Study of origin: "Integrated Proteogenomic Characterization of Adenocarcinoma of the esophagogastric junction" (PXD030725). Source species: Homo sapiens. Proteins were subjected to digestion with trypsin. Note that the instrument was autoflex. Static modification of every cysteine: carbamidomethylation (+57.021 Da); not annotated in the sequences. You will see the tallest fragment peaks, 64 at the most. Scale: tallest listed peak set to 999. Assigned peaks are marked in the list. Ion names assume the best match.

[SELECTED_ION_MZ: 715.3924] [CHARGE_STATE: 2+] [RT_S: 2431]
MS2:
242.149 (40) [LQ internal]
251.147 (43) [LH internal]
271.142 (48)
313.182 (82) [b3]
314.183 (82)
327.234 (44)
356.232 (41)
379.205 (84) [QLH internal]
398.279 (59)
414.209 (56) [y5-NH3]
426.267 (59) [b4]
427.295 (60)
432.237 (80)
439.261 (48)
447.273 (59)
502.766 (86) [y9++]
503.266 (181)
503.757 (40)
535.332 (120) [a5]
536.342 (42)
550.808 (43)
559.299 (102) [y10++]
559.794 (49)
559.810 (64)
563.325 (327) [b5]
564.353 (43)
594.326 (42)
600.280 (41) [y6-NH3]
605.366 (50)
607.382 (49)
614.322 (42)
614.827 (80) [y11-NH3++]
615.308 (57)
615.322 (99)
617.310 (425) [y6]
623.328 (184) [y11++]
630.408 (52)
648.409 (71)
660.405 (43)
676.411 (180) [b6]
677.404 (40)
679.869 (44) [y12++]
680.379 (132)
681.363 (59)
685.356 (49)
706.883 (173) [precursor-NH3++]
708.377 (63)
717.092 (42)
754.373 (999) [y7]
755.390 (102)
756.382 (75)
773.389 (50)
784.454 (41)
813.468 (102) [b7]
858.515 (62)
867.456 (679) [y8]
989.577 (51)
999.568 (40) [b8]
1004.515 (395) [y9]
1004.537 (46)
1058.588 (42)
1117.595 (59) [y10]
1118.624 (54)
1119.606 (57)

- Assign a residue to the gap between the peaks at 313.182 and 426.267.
  Peak-to-peak difference 113.085; matches leucine or isoleucine (L/I), residue mass 113.084.

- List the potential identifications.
  ALQLHLHWGAAGR
Confidence: near certain

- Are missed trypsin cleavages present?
  There are none.

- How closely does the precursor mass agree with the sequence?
  Theoretical m/z 715.3942; mass error -2.5 ppm.